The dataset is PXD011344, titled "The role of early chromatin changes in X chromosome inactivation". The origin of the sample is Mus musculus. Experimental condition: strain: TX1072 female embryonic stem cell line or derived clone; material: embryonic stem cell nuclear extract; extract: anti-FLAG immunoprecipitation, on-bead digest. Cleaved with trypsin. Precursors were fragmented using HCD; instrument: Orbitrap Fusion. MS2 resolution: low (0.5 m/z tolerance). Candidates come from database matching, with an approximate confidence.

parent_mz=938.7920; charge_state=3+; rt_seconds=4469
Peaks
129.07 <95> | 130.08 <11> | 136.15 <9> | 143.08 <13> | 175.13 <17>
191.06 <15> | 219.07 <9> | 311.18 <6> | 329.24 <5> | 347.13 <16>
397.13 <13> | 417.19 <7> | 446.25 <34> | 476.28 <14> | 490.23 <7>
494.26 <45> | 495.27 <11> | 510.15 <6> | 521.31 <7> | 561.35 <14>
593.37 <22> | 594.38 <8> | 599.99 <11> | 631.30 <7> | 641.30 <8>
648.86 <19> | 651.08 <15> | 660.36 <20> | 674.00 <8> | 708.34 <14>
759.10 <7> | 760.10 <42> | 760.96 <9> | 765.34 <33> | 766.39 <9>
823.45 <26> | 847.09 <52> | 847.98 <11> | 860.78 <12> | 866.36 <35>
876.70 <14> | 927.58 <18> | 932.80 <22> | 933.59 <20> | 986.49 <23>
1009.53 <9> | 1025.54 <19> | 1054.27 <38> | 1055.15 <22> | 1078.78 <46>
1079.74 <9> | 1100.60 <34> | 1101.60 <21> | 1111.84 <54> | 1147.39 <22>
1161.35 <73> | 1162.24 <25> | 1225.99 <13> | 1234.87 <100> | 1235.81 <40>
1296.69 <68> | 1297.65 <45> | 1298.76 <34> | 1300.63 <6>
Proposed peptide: SMKFVDGLMIHSGDPVNYYVDTAVR [99%]
Calculated monoisotopic mass: 2813.3517 Da
Precursor mass error: +0.9 ppm
Matched intensity: 66%
Bonds covered: 17 of 24
Neutral mass: 2813.354 Da
Identified fragments:
imm(Y) 136.15
y1 175.13
a2 191.06
b2 219.07
b3-H2O 329.24
b3 347.13
y4 446.25
b4-H2O 476.28
b4 494.26
b4 M+1 495.27
y5 561.35
b5 593.37
b5 M+1 594.38
y11++ 648.86
y6 660.36
b12++ 674.00
b6 708.34
b14++ 760.10
b7 765.34
b7 M+1 766.39
y7 823.45
y15++ 847.09
y23+++ 866.36
prec-H2O+++ 932.80
y8 986.49
b9 1009.53
y18++ 1025.54
y19++ 1054.27
y9 1100.60
y9 M+1 1101.60
y20++ 1111.84
y21++ 1161.35
y22++ 1234.87
y11 1296.69
y11 M+1 1297.65